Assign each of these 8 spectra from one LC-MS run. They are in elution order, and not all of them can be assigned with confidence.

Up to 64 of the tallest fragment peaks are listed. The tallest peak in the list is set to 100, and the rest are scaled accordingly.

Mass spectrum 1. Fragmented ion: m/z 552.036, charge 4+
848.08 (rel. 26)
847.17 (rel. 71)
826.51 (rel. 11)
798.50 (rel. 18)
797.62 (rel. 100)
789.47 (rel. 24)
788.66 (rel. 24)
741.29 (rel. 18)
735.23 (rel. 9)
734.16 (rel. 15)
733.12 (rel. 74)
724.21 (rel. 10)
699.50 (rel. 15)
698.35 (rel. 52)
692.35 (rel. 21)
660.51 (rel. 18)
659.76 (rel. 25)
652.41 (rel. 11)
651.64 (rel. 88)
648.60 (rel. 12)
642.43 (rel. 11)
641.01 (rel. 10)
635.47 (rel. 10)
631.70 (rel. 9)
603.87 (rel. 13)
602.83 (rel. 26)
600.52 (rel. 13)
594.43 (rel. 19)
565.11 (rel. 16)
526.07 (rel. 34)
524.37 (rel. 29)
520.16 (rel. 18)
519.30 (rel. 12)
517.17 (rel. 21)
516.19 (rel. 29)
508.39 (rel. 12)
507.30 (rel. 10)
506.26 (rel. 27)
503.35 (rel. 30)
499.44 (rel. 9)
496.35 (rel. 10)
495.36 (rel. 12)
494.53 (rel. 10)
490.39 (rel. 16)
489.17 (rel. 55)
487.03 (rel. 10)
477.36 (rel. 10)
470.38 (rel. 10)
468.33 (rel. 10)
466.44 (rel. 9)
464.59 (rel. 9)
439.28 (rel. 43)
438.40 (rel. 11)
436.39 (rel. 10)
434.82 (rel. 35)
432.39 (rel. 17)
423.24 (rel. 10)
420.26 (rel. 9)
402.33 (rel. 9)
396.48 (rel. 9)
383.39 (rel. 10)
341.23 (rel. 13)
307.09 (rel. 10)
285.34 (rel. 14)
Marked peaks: y3 (432.39), y11^3 (434.82), y12^3 (489.17), y10^2 or y15^3 (602.83), y11^2 (651.64), y18^3 (698.35), y12^2 (733.12), b7 (741.29), y13^2 (797.62), y7 (826.51), y14^2 (847.17)
Leading candidate: LN(+0.98)GNLVEYPQHLSGLHAWR
Estimated confidence: very likely, 95%
Species: Drosophila melanogaster
Neutral mass: 2204.115 Da

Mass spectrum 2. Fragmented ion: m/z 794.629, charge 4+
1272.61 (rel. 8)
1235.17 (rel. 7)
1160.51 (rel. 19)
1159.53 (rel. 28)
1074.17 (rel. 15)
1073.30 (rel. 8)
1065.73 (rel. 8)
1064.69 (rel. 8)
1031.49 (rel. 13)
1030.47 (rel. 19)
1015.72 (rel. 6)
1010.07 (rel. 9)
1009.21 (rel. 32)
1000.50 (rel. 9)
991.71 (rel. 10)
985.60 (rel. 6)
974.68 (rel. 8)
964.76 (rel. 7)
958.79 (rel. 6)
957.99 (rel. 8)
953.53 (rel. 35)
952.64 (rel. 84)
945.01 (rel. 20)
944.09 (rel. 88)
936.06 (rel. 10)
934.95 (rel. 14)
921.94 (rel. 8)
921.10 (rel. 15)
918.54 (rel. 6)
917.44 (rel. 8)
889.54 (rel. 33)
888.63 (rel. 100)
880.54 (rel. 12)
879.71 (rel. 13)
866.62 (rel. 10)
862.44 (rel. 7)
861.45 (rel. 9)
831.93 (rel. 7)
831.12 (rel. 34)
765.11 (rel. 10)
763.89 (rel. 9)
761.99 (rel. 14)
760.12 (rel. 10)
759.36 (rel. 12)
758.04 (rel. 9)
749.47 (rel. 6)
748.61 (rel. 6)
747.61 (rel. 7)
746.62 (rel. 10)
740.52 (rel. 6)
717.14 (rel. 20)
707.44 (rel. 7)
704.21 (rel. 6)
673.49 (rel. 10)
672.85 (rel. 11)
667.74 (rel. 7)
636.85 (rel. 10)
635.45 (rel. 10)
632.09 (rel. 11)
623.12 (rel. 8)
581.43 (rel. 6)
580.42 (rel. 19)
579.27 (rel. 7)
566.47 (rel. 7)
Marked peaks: b5 (579.27), b10^2 (580.42), y12^2 (632.09), y18^3 (635.45), b11^2 (636.85), b6 (707.44), y14^2 (717.14), y16^2 (831.12), y8 (861.45), y24^3 (866.62), y17^2 (888.63), b8 (917.44), y25^3 (921.10), y18^2 (952.64), y9 (974.68), y19^2 (1009.21), b9 (1030.47), b9 13C (1031.49), b10 (1159.53), b10 13C (1160.51), b11 (1272.61)
Leading candidate: N(+0.98)GNEYKPLIEIQDNNGISNSINGYHADGK
Estimated confidence: likely, 80%
Could also be: NGN(+0.98)EYKPLIEIQDNNGISNSINGYHADGK, long shot, 15%
Species: Drosophila melanogaster
Neutral mass: 3174.487 Da

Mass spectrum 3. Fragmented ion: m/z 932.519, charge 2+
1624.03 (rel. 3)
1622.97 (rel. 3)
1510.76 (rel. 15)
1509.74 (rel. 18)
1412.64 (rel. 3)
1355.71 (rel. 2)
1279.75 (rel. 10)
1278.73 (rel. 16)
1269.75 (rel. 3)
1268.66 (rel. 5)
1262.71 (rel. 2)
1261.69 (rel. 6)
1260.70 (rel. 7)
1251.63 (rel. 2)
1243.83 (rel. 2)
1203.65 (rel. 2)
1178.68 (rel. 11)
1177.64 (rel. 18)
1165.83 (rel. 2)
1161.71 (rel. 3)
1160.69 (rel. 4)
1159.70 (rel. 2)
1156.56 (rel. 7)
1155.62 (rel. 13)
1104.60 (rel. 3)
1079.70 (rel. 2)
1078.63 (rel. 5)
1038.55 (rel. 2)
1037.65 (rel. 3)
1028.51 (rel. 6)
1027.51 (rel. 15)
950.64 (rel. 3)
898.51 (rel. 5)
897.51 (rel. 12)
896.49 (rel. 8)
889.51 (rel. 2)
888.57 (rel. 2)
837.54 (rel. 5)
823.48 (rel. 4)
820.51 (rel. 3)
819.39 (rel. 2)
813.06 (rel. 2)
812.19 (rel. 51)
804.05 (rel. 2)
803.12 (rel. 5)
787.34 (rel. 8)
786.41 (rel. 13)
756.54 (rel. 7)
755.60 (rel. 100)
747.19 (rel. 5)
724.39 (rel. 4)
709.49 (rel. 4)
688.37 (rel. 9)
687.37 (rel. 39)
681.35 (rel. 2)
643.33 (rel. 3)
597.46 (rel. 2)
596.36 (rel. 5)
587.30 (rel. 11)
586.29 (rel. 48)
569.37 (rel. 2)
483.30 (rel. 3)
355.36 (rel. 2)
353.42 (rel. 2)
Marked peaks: b3 (355.36), y4 (586.29), y4 13C (587.30), b6 (596.36), b6 13C (597.46), a7 (681.35), y5 (687.37), y5 13C (688.37), b7 (709.49), y13^2 (755.60), y6 (786.41), y6 13C (787.34), y14^2 (812.19), b8-H2O (819.39), b8-NH3 (820.51), b8 (837.54), y7-H2O (896.49), y7-NH3 (897.51), y7-NH3 13C (898.51), b9 (950.64), y8 (1027.51), y8 13C (1028.51), b10 (1078.63), b10 13C (1079.70), y9 (1155.62), y9 13C (1156.56), b11-H2O (1159.70), b11-NH3 (1160.69), b11-NH3 13C (1161.71), b11 (1177.64), b11 13C (1178.68), y10-NH3 (1251.63), b12-H2O (1260.70), y10 (1268.66), y10 13C (1269.75), b12 (1278.73), b12 13C (1279.75), y11 (1355.71), y12 (1412.64), y13 (1509.74), y13 13C (1510.76), y14 (1622.97), y14 13C (1624.03)
Leading candidate: IQLPGSLQLQVTPE(+57.02)QR
Estimated confidence: likely, 70%
Neutral mass: 1863.023 Da

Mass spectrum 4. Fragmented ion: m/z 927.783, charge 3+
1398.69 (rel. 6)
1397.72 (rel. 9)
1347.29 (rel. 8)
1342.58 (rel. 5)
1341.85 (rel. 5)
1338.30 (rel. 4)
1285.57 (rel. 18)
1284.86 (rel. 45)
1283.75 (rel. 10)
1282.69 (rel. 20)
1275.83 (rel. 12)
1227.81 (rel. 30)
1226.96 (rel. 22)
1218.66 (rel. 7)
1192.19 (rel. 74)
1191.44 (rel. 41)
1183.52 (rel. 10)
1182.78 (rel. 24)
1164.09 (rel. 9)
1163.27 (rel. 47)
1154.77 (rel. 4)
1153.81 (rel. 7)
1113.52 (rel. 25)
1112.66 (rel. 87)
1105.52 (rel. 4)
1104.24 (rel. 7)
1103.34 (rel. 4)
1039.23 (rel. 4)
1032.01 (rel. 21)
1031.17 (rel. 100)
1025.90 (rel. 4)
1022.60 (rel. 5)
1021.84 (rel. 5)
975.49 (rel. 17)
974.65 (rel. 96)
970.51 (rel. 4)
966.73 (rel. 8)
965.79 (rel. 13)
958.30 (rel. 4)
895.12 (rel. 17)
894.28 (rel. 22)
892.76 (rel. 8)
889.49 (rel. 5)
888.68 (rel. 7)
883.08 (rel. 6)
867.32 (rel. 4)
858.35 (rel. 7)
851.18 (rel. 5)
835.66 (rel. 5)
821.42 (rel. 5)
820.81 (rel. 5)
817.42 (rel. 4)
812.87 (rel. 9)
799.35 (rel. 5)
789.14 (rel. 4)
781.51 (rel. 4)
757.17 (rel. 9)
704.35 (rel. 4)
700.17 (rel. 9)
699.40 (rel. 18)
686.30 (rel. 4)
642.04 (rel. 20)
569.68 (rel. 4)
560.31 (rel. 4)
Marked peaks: y4 (560.31), y11^2 (642.04), y12^2 (699.40), b7-NH3 (704.35), y13^2 (757.17), b8-NH3 (817.42), y15^2 (894.28), y8 (970.51), y16^2 (974.65), y17^2 (1031.17), y18^2 (1112.66), y19^2 (1163.27), y20-H2O^2 (1182.78), y20^2 (1191.44), y21^2 (1226.96), y22-H2O^2 (1275.83), y11 (1282.69), y11 13C (1283.75), y22^2 (1284.86), y23^2 (1341.85), y12 (1397.72), y12 13C (1398.69)
Leading candidate: VNDAGTYIC(+57.02)FQDN(+0.98)GVRPALEHYIK
Estimated confidence: near certain, 98%
Species: Drosophila melanogaster
Neutral mass: 2780.327 Da

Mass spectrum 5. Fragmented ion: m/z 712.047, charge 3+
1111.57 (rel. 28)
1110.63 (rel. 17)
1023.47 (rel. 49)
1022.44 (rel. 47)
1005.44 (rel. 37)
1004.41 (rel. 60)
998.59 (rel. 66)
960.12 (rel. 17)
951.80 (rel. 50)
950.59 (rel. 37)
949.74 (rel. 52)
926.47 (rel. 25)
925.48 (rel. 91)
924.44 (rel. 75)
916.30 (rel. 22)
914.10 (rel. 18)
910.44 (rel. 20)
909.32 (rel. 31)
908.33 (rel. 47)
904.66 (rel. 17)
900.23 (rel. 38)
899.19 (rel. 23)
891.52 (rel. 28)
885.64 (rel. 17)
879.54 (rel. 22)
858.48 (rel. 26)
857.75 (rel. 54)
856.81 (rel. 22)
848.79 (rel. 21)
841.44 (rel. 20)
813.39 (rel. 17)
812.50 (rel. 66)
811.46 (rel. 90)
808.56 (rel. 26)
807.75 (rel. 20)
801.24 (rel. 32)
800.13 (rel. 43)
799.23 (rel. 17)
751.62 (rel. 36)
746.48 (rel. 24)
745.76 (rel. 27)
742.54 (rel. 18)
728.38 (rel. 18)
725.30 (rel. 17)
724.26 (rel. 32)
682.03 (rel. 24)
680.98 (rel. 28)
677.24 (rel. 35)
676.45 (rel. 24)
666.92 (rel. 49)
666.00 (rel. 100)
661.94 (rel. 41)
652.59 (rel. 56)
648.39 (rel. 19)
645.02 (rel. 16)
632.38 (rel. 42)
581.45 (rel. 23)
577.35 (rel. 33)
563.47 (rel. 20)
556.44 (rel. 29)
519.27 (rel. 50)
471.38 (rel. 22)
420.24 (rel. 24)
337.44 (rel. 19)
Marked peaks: y4 (420.24), y5 (519.27), y6 (632.38), y7-NH3 (728.38), b13-H2O^2 (742.54), b13^2 (751.62), b15^2 (857.75), b16-H2O^2 (899.19), b16^2 (908.33), b17^2 (951.80)
Leading candidate: KITDDDLVSIC(+57.02)QLIVTSGR via the M+1 peak
Estimated confidence: very likely, 85%
Species: Drosophila melanogaster
Neutral mass: 2133.119 Da (M+1 peak)

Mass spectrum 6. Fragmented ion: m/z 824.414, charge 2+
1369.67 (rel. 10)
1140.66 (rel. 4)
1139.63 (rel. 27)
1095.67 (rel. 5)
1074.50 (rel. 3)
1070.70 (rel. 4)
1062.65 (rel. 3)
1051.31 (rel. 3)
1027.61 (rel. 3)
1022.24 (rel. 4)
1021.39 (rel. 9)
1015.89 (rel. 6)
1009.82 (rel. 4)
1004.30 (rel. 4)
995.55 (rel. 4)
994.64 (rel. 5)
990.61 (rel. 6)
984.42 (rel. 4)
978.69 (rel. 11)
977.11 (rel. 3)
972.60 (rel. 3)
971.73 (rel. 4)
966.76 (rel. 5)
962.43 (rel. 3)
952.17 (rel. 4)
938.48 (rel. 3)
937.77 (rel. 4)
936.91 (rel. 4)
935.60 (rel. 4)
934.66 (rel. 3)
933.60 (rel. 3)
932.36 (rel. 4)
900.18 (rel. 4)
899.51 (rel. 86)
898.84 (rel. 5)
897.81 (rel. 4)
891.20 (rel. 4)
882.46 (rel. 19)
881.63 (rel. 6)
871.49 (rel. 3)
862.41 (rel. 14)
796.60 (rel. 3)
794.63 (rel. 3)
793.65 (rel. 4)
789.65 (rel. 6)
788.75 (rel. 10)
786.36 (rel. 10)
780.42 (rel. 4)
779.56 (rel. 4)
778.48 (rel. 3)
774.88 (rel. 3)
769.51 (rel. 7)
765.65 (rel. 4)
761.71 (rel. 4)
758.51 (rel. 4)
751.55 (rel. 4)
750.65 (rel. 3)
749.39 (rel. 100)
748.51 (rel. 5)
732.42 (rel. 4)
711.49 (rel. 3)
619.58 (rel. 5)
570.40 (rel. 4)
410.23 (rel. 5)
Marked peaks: y6 (749.39), b7 (786.36), y7 (862.41), a8 (871.49), b8-NH3 (882.46), b8 (899.51), b9-H2O (978.69), y8 (990.61), b10 (1095.67), b12 (1369.67)
Leading candidate: LGPNYLQIPVNC(+57.02)PY
Estimated confidence: very likely, 90%
Neutral mass: 1646.813 Da

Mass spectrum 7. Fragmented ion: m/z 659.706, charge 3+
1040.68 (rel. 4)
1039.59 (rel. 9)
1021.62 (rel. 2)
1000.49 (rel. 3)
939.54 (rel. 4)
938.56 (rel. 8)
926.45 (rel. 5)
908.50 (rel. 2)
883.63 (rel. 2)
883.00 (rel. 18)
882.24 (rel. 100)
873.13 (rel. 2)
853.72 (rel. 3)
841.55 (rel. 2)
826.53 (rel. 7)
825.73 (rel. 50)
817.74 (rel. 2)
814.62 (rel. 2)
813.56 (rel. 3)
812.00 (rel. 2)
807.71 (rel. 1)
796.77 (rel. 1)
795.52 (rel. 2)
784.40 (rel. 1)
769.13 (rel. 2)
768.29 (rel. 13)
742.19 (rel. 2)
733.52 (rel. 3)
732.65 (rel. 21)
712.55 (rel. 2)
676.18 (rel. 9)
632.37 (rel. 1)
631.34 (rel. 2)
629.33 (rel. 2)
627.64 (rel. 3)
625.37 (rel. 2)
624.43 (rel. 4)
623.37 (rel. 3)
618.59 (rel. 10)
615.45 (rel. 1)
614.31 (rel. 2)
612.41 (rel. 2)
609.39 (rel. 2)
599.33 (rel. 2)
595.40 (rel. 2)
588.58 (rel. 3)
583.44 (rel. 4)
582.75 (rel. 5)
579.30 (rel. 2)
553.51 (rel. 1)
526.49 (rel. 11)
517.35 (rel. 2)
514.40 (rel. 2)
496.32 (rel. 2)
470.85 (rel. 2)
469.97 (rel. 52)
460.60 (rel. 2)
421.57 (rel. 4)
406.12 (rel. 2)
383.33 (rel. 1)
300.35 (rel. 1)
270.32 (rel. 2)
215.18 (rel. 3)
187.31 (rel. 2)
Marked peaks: b2 (215.18), y7^2 (421.57), y8^2 (469.97), y9^2 (526.49), y16^3 (588.58), y11^2 (618.59), b6 (627.64), y12^2 (676.18), y13^2 (732.65), y14^2 (768.29), b8 (813.56), b8 13C (814.62), y15^2 (825.73), y7 (841.55), y16^2 (882.24), b9 (926.45), b10 (1039.59), b10 13C (1040.68)
Leading candidate: TLIDALDAILPPARPTD(+57.02)K
Estimated confidence: likely, 65%
Neutral mass: 1976.096 Da

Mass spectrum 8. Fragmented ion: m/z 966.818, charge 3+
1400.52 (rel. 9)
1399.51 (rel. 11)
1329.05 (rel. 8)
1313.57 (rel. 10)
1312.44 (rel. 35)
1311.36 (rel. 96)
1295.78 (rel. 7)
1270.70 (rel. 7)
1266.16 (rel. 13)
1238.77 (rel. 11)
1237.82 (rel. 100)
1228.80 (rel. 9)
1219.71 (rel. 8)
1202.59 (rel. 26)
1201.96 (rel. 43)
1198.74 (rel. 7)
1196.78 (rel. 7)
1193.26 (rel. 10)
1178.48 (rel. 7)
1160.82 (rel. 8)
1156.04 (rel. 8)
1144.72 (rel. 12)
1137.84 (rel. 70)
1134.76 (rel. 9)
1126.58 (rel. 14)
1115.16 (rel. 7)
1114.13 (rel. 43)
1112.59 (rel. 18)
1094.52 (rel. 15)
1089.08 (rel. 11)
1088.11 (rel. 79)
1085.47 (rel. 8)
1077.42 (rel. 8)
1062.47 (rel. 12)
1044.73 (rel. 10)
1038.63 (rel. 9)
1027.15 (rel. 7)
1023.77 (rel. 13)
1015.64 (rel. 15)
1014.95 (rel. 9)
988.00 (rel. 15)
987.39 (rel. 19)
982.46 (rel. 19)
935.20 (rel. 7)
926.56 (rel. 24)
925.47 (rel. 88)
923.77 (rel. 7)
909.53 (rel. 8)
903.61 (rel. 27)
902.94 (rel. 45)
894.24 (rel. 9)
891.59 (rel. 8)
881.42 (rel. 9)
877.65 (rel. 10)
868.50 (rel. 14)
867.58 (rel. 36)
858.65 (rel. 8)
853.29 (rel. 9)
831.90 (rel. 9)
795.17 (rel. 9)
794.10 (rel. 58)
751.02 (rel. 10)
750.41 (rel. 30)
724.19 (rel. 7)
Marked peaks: b6 (724.19), y14^2 (750.41), y15^2 (794.10), b7 (853.29), y16-H2O^2 (858.65), y16^2 (867.58), b15^2 (881.42), y17^2 (902.94), y9 (925.47), y9 13C (926.56), b17^2 (987.39), y19^2 (1023.77), b18-H2O^2 (1027.15), b9-NH3 (1077.42), y20^2 (1088.11), b9 (1094.52), b20^2 (1114.13), y21^2 or y11 (1137.84), b21^2 (1178.48), y22^2 (1201.96), y23^2 (1237.82), b23^2 (1270.70), y24^2 (1311.36), b12 (1399.51), b12 13C (1400.52)
Leading candidate: NYFAEVEQIAFSPAH(+57.02)LVPGVEPSPDK
Estimated confidence: likely, 70%
Neutral mass: 2897.432 Da

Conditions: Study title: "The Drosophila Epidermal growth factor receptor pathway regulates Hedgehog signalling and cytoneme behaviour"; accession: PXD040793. The sample analysed here came from Drosophila melanogaster. Recorded for this sample: material: whole larvae; genotype: act-Gal4, Gal80ts > UAS-Ihog-RFP; treatment: RFP-Trap pull-down of Ihog-RFP; time: 18 h transgene expression; extract: RFP-Trap immunoprecipitate. The proteins were cleaved with trypsin. Data were collected with CID fragmentation on LTQ Orbitrap Velos. Fragment tolerance: 0.5 m/z.